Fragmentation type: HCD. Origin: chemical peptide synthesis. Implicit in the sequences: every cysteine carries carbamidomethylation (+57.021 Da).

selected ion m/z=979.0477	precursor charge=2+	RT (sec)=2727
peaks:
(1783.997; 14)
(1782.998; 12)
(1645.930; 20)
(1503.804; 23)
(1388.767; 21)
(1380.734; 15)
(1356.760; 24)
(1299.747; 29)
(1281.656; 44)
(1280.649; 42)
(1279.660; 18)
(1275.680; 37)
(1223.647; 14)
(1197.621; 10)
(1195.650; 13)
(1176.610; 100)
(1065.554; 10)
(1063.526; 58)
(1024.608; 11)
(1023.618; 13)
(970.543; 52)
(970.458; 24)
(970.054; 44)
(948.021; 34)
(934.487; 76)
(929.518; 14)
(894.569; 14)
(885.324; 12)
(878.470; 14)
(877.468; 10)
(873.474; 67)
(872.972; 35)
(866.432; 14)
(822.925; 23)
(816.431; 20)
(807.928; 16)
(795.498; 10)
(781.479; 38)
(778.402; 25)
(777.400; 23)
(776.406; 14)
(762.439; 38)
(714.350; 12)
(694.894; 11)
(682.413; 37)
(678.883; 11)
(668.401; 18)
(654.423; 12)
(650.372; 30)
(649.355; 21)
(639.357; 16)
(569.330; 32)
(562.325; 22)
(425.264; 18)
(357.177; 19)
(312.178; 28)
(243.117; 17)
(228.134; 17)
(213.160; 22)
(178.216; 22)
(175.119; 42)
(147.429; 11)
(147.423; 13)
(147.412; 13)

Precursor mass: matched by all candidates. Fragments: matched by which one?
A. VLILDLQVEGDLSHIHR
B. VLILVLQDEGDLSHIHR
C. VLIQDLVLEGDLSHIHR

Which one? C, VLIQDLVLEGDLSHIHR.

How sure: 0.99
Assignments: 1176.610 [y10]; 934.487 [y8]; 873.474 [y15^2 iso1]; 1063.526 [y9]; 970.543 [precursor-NH3^2]; 970.054 [precursor-H2O^2]; 175.119 [y1]; 762.439 [y6]; 781.479 [b7]; 1275.680 [y11]; 682.413 [b6]; 872.972 [y15^2]; 569.330 [b5]; 312.178 [y2]; 1503.804 [y13]; 213.160 [b2]; 562.325 [y4]; 649.355 [y5]; 1388.767 [y12]; 816.431 [y14^2]; 1645.930 [b15]; 357.177 [internal IQD]; 425.264 [y3]; 807.928 [y14-NH3^2]; 894.569 [b8]; 1783.997 [b16 iso1]; 929.518 [y16^2]; 1195.650 [b11]; 1023.618 [b9]; 654.423 [a6]; 1782.998 [b16]; 694.894 [y12^2]; 877.468 [y7]